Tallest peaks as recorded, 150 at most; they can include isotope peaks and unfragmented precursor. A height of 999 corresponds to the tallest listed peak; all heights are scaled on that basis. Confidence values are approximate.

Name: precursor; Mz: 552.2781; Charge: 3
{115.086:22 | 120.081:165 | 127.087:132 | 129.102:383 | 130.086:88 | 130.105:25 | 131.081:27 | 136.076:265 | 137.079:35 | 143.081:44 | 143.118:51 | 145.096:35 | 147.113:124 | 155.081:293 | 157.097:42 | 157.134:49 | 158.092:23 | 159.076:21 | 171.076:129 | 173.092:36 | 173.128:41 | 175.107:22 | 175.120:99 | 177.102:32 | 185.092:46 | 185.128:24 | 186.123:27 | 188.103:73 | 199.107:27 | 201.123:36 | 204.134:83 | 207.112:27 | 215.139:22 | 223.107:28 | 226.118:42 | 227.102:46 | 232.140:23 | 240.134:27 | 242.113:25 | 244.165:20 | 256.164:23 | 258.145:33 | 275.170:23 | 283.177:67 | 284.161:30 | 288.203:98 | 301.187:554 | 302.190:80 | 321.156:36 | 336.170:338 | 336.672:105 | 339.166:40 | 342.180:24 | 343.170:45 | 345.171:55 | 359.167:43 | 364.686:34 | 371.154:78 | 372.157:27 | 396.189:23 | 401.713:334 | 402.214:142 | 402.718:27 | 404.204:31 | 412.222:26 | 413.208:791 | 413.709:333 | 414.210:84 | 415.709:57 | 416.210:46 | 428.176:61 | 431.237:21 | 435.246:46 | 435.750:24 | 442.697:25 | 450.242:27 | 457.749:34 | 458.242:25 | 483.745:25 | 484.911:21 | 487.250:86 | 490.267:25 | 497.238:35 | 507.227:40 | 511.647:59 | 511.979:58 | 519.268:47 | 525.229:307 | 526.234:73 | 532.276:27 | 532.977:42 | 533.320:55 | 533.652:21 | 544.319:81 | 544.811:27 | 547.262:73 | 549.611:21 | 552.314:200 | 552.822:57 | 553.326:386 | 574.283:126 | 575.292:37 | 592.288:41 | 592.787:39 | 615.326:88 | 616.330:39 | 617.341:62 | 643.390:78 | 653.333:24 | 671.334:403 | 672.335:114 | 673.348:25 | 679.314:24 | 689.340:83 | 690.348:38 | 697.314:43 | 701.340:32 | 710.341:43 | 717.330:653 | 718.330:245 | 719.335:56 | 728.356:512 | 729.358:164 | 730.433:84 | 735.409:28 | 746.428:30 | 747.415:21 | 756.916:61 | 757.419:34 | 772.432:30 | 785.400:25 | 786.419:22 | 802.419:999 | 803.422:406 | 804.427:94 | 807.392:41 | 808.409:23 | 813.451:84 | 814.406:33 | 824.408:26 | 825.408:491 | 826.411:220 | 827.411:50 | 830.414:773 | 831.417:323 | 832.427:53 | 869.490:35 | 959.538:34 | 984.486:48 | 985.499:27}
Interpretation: GERGFP[Oxidation]GLPGPSGEPGK [favoured]
Annotation: 120.081: F immonium; 127.087: internal PG-CO; 129.102: y1-H2O; 130.086: y1-NH3; 130.105: y1-H2O M+1; 143.081: internal P[Oxidation]G-CO; 147.113: y1; 155.081: internal PG; 157.097: internal PS-CO; 159.076: a2; 171.076: internal P[Oxidation]G; 185.092: internal PS; 186.123: y2-H2O; 199.107: internal EP-CO; 204.134: y2; 227.102: internal EP; 242.113: internal GPS; 283.177: y3-H2O; 284.161: y3-NH3; 301.187: y3; 302.190: y3 M+1; 336.170: y7++; 336.672: y7++ M+1; 339.166: internal PGPS; 343.170: b3; 359.167: b7++; 364.686: y8++; 371.154: internal PSGE; 372.157: internal PSGE M+1; 396.189: internal PGPSG; 404.204: y9-H2O++; 412.222: y4-H2O; 413.208: y9++; 413.709: y9++ M+1; 414.210: y9++ M+2; 415.709: b8++; 416.210: b8++ M+1; 483.745: b10-H2O++; 487.250: y5; 519.268: a5; 525.229: internal PGPSGE; 526.234: internal PGPSGE M+1; 547.262: b5; 574.283: y6; 671.334: y7; 672.335: y7 M+1; 689.340: a7; 690.348: a7 M+1; 710.341: y8-H2O; 717.330: b7; 718.330: b7 M+1; 719.335: b7 M+2; 728.356: y8; 729.358: y8 M+1; 802.419: a8; 803.422: a8 M+1; 804.427: a8 M+2; 807.392: y9-H2O; 825.408: y9; 826.411: y9 M+1; 827.411: y9 M+2; 830.414: b8; 831.417: b8 M+1; 832.427: b8 M+2; 984.486: b10

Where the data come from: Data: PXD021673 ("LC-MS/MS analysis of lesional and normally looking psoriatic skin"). Species sampled: Homo sapiens. Experimental condition: material: healthy skin; clinical group: healthy volunteer. Enzyme: trypsin. Instrument: Q Exactive (fragmentation by HCD).